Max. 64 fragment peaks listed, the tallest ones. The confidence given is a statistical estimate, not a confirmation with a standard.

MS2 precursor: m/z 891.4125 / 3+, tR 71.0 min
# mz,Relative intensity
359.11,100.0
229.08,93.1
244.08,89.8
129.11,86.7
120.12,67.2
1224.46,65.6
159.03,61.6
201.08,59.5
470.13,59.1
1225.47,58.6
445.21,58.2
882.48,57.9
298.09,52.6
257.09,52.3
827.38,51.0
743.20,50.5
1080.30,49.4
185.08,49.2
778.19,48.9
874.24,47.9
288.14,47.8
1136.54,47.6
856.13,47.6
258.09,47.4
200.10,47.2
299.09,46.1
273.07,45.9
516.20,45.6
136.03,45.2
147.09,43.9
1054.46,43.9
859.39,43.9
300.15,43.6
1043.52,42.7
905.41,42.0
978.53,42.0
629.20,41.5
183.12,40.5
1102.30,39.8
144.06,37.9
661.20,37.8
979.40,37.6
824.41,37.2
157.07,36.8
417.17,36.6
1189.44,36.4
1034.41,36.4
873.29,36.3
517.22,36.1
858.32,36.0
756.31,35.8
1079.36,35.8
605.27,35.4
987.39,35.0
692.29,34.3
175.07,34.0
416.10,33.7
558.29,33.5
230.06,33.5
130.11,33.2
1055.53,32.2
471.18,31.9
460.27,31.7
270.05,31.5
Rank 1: LDATDAEFVDVIH(cam)SDC(cam)PNVGTPDK
Certainty: 85%
Runners-up: none close
Explained intensity: 32% | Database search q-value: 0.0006 | Neutral mass: 2671.216 Da
Assigned peaks:
| m/z | ion |
|---|---|
| 359.11 | y3 |
| 229.08 | b2 |
| 129.11 | y1-H2O |
| 120.12 | immonium F |
| 201.08 | a2 |
| 827.38 | y8 |
| 1136.54 | y20 2+ |
| 856.13 | y15 2+ |
| 516.20 | b5 |
| 147.09 | y1 |
| 1043.52 | y18 2+ |
| 905.41 | y16 2+ |
| 1102.30 | y10 |
| 1189.44 | y11 |
| 1079.36 | y19 2+ |
| 987.39 | y9 |
| 692.29 | y12 2+ |
| 460.27 | y4 |

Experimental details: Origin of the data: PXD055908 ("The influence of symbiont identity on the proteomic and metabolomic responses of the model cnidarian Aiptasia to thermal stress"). Taxonomy: Exaiptasia diaphana. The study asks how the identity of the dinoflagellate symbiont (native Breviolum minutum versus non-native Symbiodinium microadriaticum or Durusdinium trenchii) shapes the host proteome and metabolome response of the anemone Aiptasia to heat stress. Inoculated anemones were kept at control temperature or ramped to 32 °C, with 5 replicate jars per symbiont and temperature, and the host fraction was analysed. Sample details: material: host tissue fraction (symbionts removed). Digested with trypsin. Instrument = Orbitrap Fusion Lumos; fragmentation = HCD. Fragments were measured at unit resolution, so match them within 0.5 m/z.